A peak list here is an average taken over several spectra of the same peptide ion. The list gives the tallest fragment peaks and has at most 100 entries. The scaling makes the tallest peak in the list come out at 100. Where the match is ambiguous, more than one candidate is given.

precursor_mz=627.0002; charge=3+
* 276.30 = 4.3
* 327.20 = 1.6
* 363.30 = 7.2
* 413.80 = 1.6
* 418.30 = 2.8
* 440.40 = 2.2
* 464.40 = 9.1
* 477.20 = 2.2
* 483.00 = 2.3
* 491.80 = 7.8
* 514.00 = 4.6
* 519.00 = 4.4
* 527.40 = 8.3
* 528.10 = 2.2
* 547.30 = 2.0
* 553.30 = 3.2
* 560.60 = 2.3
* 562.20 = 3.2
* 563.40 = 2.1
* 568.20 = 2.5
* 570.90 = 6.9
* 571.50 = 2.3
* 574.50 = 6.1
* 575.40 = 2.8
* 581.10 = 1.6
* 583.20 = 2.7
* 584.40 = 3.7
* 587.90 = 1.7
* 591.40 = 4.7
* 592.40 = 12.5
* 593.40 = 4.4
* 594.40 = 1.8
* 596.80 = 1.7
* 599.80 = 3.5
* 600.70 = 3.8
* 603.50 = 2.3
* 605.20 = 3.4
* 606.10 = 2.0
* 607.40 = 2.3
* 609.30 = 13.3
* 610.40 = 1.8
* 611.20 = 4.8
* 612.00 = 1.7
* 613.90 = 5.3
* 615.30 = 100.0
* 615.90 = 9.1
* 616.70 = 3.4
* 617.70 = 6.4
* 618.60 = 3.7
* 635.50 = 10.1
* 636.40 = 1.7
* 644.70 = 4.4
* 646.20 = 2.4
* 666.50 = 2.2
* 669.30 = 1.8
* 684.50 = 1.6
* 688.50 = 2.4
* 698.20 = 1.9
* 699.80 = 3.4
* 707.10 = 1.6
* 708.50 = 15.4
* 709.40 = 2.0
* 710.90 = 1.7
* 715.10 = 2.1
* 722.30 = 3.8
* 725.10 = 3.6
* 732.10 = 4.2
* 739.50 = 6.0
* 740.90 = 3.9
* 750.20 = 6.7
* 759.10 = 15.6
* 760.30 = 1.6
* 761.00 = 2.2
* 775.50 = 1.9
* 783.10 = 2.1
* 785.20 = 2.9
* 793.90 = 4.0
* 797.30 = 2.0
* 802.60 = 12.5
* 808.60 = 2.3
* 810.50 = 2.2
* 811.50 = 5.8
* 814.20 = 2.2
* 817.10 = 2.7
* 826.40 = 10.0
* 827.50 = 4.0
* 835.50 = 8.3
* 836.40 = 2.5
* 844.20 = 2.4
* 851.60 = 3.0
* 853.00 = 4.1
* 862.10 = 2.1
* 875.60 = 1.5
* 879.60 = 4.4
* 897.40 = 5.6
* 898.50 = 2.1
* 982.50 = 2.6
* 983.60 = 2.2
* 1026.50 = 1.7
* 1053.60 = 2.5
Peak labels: 276.30 y2 +TR | 363.30 y3 +S | 464.40 y4 +T | 592.40 y5 +Q | 739.50 y6 +F | 826.40 y7 +S | 835.50 b7 | 1053.60 b9 +FA | 527.40 b9 2+ | 708.50 b12 2+ +SFQ | 759.10 b13 2+ +T | 802.60 b14 2+ +S | 635.50 b11-H2O 2+ | 593.40 y5 M+1 | 827.50 y7 M+1 | 836.40 b7 M+1
Sequence: HPFLLNLFASFQTSTR
Probability correct: 0.99
PTMs: none
Formula: C88H131N23O23
Backbone bonds with an ion: 7 of 15
Source protein: Protein kinase C-like 1 (pck1, P36582)
Protein positions: 724-739
Organism: Schizosaccharomyces pombe
Residues whose order the peaks leave open: H1-L7, F8-A9, T15-R16

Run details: The sample originates from Schizosaccharomyces pombe. Which fragmentation method? CID. Fragments were measured at unit resolution, so match them within 0.5 m/z.